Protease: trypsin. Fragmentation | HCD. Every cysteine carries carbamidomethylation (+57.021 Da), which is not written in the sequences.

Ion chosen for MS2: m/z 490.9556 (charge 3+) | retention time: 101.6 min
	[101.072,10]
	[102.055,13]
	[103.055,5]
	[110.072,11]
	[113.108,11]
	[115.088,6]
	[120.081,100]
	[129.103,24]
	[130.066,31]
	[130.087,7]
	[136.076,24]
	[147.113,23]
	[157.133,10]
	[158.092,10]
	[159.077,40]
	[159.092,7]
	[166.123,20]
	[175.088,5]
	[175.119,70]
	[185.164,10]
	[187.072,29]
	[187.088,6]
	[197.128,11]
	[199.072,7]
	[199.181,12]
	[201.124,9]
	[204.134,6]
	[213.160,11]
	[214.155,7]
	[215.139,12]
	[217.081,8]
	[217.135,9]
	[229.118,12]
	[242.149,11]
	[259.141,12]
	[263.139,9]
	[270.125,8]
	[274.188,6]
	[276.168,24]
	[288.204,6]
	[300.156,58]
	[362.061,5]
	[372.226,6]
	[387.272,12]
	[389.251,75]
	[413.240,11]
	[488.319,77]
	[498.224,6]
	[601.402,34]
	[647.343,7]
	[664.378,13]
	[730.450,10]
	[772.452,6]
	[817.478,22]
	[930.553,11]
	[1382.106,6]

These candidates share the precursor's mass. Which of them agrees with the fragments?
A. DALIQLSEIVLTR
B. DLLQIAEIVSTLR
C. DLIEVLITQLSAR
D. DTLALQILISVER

A, i.e. DALIQLSEIVLTR.

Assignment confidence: secure
Interpreted peaks:
488.32	y4
389.25	y3
175.12	y1
300.16	b3
159.08	a2
601.40	y5
187.07	b2
276.17	y2
817.48	y7
102.06	imm(E)
259.14	y2-NH3
215.14	int LT
213.16	int IV
413.24	b4
242.15	int IQ
197.13	int LT-H2O
101.07	imm(Q)
185.16	int IV-CO
730.45	y6
158.09	y1-NH3
201.12	int LS
217.08	int SE
214.16	int IQ-CO
199.07	int SE-H2O
372.23	y3-NH3